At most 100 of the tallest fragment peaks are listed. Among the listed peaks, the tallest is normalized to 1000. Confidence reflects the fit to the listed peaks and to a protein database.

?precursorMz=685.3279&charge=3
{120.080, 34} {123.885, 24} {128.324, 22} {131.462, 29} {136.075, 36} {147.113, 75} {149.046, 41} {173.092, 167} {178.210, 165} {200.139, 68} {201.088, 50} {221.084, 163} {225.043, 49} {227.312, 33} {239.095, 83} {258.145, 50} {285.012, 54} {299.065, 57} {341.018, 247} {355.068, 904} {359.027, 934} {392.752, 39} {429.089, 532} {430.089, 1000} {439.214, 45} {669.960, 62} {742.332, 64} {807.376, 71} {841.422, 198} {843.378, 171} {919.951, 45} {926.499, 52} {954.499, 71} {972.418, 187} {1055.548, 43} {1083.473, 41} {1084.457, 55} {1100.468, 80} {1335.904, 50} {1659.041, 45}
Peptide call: AEQIRDQIQETSSEYEK
Confidence: high, 99%
Modifications: none | Elemental formula: C85H136N24O35 | Error: +0.9 ppm | Explained intensity: 19% | Cleavages seen: 8 of 16 | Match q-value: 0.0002 | Neutral mass: 2052.962 Da | Order taken from the database: A1-E2, Q3-Q7, S12-E14, Y15-E16
Peak assignments: 136.075 Y immonium; 147.113 y1; 173.092 a2; 201.088 b2; 258.145 y2-H2O; 439.214 y3; 742.332 y6; 841.422 b7; 843.378 y7; 954.499 b8; 972.418 y8; 1100.468 y9

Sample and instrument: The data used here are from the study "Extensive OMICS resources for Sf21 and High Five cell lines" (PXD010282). The study's record names Spodoptera frugiperda and Trichoplusia ni. Conditions of this sample: strain: High Five; material: cells; extract: tryptic peptides, high pH reversed-phase prefractionated; method: MaxQuant Andromeda peak list, HCD FTMS. Digestion: trypsin. The software merged each recognised isotope cluster into one peak at charge 1.